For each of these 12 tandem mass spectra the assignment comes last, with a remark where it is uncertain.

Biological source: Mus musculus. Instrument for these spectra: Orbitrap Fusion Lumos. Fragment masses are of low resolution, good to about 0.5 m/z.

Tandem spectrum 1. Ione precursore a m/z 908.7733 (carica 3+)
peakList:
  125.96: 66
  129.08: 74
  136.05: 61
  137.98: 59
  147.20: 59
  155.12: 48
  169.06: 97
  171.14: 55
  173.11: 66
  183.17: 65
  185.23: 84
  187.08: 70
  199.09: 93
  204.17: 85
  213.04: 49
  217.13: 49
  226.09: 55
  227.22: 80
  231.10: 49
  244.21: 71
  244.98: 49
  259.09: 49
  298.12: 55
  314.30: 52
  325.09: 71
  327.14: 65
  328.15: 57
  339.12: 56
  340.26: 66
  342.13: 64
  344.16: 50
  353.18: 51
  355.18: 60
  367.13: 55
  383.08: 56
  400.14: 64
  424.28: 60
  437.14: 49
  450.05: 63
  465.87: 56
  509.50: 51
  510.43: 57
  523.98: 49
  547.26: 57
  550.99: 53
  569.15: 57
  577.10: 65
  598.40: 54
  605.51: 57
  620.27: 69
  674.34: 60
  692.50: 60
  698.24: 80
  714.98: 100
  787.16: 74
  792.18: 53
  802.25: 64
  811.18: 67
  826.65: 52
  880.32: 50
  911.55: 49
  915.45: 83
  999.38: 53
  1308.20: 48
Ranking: none found

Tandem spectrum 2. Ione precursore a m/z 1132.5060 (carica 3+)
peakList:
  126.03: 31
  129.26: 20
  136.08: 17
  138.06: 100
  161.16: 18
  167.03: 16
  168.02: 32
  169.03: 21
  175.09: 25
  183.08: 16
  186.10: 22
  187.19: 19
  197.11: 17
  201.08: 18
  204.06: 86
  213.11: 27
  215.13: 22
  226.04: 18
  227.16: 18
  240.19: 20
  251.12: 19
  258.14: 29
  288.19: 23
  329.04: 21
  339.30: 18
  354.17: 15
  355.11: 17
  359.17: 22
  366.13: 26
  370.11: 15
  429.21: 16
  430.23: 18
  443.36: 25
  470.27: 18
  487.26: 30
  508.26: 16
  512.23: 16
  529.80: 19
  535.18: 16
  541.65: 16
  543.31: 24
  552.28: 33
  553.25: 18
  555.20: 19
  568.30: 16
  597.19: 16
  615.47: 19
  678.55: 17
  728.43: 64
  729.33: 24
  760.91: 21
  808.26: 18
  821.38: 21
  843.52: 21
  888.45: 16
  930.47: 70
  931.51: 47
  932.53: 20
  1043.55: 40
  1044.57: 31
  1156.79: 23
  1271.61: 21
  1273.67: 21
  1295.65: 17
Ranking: no reliable match

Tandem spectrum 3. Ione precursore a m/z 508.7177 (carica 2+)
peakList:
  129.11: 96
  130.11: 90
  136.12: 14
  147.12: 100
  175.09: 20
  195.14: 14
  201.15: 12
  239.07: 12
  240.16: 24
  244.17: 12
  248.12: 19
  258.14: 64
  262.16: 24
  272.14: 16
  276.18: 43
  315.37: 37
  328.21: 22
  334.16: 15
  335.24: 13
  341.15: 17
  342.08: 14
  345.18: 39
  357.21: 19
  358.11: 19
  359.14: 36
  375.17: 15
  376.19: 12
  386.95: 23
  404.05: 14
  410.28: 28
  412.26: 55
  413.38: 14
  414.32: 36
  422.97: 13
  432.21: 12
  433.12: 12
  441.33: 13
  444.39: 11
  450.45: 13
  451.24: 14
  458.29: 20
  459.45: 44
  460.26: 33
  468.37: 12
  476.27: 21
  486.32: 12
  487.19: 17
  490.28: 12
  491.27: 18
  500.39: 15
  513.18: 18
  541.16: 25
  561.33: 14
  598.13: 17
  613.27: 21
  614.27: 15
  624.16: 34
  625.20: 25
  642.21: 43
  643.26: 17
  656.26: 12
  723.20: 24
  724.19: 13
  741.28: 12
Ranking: no peptide assigned

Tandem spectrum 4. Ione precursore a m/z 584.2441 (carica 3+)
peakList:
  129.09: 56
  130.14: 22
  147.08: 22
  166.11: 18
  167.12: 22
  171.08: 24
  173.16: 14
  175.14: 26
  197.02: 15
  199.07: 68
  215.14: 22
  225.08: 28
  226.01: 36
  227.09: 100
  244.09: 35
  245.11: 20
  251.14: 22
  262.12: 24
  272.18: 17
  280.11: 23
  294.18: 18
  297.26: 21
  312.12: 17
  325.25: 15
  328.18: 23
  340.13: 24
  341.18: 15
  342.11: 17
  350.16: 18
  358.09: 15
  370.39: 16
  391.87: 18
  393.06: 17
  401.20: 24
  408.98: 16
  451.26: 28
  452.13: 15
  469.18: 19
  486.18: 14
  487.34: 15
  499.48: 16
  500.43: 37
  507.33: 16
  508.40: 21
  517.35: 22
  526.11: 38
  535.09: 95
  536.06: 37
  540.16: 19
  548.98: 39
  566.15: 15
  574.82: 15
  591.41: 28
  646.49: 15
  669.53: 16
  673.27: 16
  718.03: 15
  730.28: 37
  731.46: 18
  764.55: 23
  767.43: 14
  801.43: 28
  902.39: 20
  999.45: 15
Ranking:
#1 ENVELS[Phospho]PTAGHCNSGR 0.99
Bonds covered: 7 of 15 | Species: Mus musculus | Order not shown by the fragments: E1-N2, V3-S6, H11-G15
Peak assignments:
- y1, 175.14
- y2-NH3, 215.14
- b2-H2O, 226.01
- b2-NH3, 227.09
- b2, 244.09
- y8^2, 401.20
- y10^2, 500.43
- y12-H3PO4^2, 591.41
- y6, 673.27
- y7, 730.28
- y7 isotope, 731.46
- y8, 801.43
- y9, 902.39
- y10, 999.45

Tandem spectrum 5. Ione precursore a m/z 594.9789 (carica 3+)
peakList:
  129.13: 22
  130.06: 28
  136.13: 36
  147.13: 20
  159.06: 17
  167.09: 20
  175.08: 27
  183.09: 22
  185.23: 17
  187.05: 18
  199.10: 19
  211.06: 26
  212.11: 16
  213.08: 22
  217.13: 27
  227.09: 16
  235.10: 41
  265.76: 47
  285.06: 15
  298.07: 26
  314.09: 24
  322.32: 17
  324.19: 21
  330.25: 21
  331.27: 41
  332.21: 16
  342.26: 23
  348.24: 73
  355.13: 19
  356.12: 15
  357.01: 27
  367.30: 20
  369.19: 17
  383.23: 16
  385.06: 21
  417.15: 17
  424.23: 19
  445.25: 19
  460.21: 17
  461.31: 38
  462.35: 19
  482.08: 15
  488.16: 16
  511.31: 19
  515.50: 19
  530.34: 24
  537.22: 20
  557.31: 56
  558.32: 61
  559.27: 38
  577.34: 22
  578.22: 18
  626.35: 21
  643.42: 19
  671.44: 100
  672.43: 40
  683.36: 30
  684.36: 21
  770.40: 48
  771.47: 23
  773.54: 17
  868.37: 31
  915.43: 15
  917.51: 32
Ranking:
#1 LPHPILPFSGS[Phospho]PEALK 0.98
Bonds covered: 10 of 15 | Species: Mus musculus | Order not shown by the fragments: L1-P2, P7-F8, S9-S11, A14-L15
Peak assignments:
- y1-H2O, 129.13
- y1-NH3, 130.06
- y1, 147.13
- a2, 183.09
- b2, 211.06
- y3, 331.27
- b3, 348.24
- b4, 445.25
- y4, 460.21
- b10^2 or a5, 530.34
- y5, 557.31
- b5, 558.32
- y6-H3PO4, 626.35
- a6, 643.42
- b6, 671.44
- b6 isotope, 672.43
- y7-H3PO4, 683.36
- b15-H3PO4^2 or y8-H3PO4, 770.40
- y8, 868.37
- y9-H3PO4, 917.51

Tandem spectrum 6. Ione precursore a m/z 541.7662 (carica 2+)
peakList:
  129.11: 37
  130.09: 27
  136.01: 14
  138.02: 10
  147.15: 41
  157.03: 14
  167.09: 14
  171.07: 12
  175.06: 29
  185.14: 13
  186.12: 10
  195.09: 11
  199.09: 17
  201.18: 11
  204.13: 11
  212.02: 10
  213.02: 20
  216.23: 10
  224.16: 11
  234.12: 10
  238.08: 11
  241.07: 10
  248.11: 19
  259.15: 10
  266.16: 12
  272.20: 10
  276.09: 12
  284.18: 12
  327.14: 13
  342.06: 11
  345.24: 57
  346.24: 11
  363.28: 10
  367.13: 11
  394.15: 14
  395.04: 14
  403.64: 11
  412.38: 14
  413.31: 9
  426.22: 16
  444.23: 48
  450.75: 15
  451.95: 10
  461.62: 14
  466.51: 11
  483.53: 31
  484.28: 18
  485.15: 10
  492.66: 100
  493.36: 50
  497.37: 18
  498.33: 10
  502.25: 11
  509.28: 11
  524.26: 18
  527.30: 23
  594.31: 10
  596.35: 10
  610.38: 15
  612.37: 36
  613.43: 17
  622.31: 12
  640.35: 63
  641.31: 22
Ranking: unassigned

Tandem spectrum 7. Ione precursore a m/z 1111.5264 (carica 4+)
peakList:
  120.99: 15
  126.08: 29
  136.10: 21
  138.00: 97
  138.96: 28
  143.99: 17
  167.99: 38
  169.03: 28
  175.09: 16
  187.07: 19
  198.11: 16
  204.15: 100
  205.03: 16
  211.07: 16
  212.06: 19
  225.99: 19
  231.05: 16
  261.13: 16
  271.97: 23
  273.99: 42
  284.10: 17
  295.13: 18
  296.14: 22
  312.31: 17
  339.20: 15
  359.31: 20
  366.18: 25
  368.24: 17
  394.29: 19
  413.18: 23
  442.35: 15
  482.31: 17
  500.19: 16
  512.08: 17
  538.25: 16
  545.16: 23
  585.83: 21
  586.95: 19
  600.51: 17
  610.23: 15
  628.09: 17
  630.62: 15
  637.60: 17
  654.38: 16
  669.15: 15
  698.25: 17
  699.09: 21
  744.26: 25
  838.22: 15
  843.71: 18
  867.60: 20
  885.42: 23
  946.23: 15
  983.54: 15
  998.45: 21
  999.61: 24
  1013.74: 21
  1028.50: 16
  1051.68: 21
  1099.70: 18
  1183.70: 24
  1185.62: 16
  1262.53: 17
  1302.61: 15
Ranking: not identified

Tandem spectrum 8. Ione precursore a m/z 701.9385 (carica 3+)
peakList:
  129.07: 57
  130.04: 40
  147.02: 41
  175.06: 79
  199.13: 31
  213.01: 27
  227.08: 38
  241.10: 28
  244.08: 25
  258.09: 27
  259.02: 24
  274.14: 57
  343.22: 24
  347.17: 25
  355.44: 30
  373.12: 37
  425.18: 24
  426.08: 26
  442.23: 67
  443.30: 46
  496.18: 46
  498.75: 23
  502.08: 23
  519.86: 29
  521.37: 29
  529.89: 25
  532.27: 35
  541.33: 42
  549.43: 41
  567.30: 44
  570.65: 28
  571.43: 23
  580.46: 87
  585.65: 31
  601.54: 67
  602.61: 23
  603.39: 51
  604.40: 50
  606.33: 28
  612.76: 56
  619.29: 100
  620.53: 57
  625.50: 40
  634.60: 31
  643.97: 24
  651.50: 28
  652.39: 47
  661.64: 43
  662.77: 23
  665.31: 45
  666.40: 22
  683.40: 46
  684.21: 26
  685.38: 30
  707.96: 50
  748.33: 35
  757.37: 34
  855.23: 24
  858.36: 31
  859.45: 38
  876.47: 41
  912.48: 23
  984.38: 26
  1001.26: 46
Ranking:
#1 RADS[Phospho]ESEEDEQESEEVR 0.80
#2 RADSES[Phospho]EEDEQESEEVR 0.15
The site of the modification is ambiguous.
Species: Mus musculus
Peak assignments (best match):
- a1, 129.07
- y1, 175.06
- y2, 274.14
- b3, 343.22
- y4, 532.27
- y5, 619.29
- y10^2, 625.50
- y6, 748.33
- b7-H3PO4, 757.37
- b7, 855.23
- y7, 876.47
- b8, 984.38

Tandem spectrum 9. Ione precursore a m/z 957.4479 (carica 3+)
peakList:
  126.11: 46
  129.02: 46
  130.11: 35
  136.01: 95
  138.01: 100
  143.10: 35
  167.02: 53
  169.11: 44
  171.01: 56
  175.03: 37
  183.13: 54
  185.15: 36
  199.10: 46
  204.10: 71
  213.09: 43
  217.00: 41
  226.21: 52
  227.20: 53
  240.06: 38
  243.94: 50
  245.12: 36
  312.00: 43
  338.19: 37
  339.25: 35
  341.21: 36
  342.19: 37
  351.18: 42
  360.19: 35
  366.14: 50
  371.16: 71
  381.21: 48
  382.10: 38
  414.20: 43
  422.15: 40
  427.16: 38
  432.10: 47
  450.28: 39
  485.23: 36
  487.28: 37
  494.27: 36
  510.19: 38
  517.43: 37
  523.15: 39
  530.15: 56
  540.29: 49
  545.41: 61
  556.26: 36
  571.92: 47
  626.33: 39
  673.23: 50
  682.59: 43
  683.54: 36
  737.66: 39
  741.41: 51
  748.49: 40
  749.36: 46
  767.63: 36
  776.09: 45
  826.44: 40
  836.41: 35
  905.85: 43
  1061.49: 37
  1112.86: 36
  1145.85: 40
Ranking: unknown

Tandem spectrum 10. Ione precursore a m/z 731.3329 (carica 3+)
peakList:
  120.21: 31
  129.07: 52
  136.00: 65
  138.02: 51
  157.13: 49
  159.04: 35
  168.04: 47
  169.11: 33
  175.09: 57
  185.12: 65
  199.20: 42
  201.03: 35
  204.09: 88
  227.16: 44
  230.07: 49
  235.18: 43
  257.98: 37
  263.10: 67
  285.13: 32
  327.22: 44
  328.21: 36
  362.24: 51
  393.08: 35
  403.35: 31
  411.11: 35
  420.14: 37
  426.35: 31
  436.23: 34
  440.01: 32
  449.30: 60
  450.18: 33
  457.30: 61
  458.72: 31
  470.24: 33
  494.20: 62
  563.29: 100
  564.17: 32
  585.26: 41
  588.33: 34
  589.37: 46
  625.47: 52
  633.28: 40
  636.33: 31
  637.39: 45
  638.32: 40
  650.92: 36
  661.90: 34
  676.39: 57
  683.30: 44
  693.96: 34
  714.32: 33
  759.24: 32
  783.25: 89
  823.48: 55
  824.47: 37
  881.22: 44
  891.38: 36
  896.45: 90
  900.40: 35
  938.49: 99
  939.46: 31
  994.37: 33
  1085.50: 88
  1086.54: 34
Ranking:
#1 KS[Phospho]EPDDELLFDFLNSSQK 0.99
Bonds covered: 8 of 17 | Species: Mus musculus | Order not shown by the fragments: K1-L8, S16-K18
Peak assignments:
- F immonium, 120.21
- b3-H3PO4, 327.22
- y3, 362.24
- y4, 449.30
- y5, 563.29
- y5 isotope, 564.17
- b11-H3PO4^2, 636.33
- y6, 676.39
- y7, 823.48
- y7 isotope, 824.47
- b8-H3PO4, 896.45
- y8, 938.49
- y8 isotope, 939.46
- b8, 994.37
- y9, 1085.50
- y9 isotope, 1086.54

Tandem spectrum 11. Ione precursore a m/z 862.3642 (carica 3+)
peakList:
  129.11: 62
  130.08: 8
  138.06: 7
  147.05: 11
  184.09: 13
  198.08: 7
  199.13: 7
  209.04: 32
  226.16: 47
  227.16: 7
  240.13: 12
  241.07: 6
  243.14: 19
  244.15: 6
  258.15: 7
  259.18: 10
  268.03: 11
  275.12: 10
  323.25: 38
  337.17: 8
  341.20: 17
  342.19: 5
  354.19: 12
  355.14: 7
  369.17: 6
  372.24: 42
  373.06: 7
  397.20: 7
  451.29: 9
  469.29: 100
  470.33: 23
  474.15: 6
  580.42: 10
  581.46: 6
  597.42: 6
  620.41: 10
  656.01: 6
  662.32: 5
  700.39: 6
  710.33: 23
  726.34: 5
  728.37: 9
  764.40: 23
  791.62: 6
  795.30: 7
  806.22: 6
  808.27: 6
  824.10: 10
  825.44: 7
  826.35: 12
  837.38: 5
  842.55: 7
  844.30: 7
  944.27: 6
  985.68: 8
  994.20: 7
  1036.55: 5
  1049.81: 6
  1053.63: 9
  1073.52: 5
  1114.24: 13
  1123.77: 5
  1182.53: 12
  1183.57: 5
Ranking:
#1 KPPQEEESEKEEDESS[Phospho]EEKNK 0.40
#2 KPPQEEES[Phospho]EKEEDESSEEKNK 0.35
#3 KPPQEEESEKEEDES[Phospho]SEEKNK 0.25
The site of the modification is ambiguous.
Peak assignments (best match):
- y1-H2O, 129.11
- y1, 147.05
- a2, 198.08
- b2-NH3, 209.04
- b2, 226.16
- y2-H2O, 243.14
- b3, 323.25
- y3-NH3, 372.24
- y3-NH3 isotope, 373.06
- b4, 451.29
- b5, 580.42
- y14-H3PO4^2, 825.44
- b17-H3PO4^2, 985.68
- b9-H2O, 1036.55
- b18-H3PO4^2, 1049.81
- b19-H3PO4^2, 1114.24
- b10, 1182.53
- b10 isotope, 1183.57

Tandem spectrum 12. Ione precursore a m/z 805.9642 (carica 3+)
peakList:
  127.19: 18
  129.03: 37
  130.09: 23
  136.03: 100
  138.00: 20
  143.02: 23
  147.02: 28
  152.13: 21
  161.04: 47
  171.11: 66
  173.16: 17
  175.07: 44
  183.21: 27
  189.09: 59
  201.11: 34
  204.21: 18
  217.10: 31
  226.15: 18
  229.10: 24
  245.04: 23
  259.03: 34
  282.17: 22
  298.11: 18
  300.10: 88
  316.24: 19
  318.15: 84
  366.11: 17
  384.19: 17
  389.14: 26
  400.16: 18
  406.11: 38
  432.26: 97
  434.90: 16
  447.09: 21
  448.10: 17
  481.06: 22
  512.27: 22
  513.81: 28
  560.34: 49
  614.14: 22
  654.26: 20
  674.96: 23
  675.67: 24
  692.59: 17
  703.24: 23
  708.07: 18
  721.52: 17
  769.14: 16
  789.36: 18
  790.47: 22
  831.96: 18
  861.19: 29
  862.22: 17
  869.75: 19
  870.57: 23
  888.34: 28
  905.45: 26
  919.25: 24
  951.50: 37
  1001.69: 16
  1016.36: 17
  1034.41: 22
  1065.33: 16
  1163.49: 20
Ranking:
#1 TSEVYSDDEEEEDDDKS[Phospho]SEK 0.55
#2 TSEVYSDDEEEEDDDKSS[Phospho]EK 0.45
The site of the modification is ambiguous.
Species: Mus musculus
Peak assignments (best match):
- y1-H2O, 129.03
- Y immonium, 136.03
- y1, 147.02
- a2, 161.04
- b2-H2O, 171.11
- b2, 189.09
- b3-H2O, 300.10
- b3, 318.15
- y4-H3PO4, 432.26
- y4-H2O, 512.27
- y5-H3PO4, 560.34
- y7-H3PO4, 790.47
- y7, 888.34
- y8-H3PO4, 905.45
- y15^2, 919.25
- y16-H3PO4^2, 951.50
- y9-H3PO4, 1034.41
- y10-H3PO4, 1163.49